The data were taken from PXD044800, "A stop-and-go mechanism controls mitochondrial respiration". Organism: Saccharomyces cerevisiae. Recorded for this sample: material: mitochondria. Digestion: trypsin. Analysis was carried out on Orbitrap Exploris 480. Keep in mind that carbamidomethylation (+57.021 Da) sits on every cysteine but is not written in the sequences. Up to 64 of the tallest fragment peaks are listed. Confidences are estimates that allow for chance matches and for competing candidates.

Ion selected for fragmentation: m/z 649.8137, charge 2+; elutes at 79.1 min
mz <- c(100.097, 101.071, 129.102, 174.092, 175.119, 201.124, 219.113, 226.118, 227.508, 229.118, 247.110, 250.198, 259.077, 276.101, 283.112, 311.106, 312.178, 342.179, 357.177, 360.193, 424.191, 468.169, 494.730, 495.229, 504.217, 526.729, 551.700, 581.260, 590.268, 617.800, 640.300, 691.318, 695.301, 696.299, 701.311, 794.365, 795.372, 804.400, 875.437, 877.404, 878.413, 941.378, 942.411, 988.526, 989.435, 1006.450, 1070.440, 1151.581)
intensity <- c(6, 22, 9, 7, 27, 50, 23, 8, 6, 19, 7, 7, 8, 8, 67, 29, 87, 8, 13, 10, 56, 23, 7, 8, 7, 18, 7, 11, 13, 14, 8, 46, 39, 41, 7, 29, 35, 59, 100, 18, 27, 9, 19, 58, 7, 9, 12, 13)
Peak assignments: y1 +R = 175.12 | y2 +H = 312.18 | y4 +YD = 590.27 | y5 +T = 691.32 | y6 +L = 804.40 | y7 +A = 875.44 | y8 +L = 988.53 | y9 +Y = 1151.58 | b2 +M[Oxidation]Y = 311.11 | b3 +L = 424.19 | b4 +A = 495.23 | b2-CH4SO = 247.11 | b3-CH4SO = 360.19 | a2 = 283.11
Interpretation: M[Oxidation]YLALTYDHR 99%
Elemental formula: C58H87N15O17S; Monoisotopic mass: 1297.6125 Da; Precursor mass error: +0.3 ppm; Intensity explained: 52%; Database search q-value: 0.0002; Taxon: Saccharomyces cerevisiae; Observed mass: 1297.613 Da; Residues whose order the peaks leave open: Y7-D8